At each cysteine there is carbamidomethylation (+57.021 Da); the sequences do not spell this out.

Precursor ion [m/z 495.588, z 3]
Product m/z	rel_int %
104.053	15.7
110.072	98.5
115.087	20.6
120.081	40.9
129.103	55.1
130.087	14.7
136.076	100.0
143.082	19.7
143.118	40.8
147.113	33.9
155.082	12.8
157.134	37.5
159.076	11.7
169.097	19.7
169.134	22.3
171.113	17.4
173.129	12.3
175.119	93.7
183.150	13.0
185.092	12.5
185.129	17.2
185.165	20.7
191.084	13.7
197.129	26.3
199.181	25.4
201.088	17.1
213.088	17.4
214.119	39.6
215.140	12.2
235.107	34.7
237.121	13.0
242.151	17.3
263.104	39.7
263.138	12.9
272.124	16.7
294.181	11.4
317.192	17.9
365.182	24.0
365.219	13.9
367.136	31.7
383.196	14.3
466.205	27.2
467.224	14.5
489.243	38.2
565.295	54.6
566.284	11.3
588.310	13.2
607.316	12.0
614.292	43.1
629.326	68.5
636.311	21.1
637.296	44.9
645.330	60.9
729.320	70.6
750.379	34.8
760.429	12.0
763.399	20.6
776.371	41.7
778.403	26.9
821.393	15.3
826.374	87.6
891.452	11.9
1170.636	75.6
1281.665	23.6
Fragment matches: 147.113 = y1 +K, 294.181 = y2 +F, 365.219 = y3 +A, 565.295 = y5 +AE, 778.403 = y8 +GGV, 367.136 = b3 +DNH, 466.205 = b4 +V, 636.311 = b6 +VA, 821.393 = b9 +AGG, 129.103 = y1-H2O, 130.087 = y1-NH3, 110.072 = imm H, 120.081 = imm F
Rank 1: DNHVVAAGGVAEAFK [very strong]
Formula: C65H101N19O21 | Calculated monoisotopic mass: 1483.7419 Da | Intensity explained: 23% | Organism: Streptomyces rimosus | Neutral mass: 1483.742 Da | Order taken from the database: D1-H3, V5-A6, A11-E12

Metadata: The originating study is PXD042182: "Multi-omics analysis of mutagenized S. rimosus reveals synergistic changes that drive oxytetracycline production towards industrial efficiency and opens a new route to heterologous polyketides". In terms of species, the sample is from Streptomyces rimosus subsp. rimosus. Recorded for this sample: material: cells. The peptides result from digestion with trypsin. Mass spectrometer used: Q Exactive HF. Multiply charged fragments may be listed at their singly charged m/z, since the data were charge-deconvoluted.